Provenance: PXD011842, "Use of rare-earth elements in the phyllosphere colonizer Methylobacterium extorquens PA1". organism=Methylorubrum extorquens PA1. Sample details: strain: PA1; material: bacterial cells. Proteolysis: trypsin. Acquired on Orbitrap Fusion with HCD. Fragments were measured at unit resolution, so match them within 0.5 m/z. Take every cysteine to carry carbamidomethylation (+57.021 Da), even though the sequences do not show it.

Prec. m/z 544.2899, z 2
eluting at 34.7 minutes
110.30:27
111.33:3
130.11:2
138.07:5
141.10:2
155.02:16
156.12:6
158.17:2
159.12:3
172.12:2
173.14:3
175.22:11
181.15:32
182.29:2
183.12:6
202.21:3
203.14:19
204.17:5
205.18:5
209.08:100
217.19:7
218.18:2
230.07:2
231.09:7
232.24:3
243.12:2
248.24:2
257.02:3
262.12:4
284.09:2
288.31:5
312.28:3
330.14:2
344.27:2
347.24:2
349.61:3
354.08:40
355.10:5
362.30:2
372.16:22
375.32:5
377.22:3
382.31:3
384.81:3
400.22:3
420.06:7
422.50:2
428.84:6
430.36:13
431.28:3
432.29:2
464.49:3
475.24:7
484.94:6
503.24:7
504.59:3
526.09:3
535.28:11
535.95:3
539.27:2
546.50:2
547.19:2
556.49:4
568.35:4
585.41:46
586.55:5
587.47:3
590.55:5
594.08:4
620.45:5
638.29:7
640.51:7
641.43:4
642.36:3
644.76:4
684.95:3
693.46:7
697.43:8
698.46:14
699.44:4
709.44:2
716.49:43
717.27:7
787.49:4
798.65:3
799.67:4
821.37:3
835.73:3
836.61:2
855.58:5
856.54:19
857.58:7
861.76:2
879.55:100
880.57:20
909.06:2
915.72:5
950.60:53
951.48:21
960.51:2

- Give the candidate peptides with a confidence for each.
  HAYMPITVR [0.99]

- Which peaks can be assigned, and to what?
  m/z 158.17: y1-NH3
m/z 175.22: y1
m/z 181.15: a2
m/z 209.08: b2
m/z 344.27: a3
m/z 354.08: b3-H2O
m/z 355.10: b3-H2O iso1
m/z 372.16: b3
m/z 375.32: y3
m/z 503.24: b4
m/z 535.28: prec-H2O^2+
m/z 568.35: y5-NH3
m/z 585.41: y5
m/z 586.55: y5 iso1
m/z 698.46: y6-H2O
m/z 716.49: y6
m/z 879.55: y7
m/z 880.57: y7 iso1
m/z 950.60: y8
m/z 951.48: y8 iso1

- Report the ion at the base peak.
  The ion y7 gives the peak at m/z 879.55; it corresponds to the last 7 residues (YMPITVR), charge 1+.

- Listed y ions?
  y1, y3, y5, y6, y7 and y8.

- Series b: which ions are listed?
  b2, b3 and b4.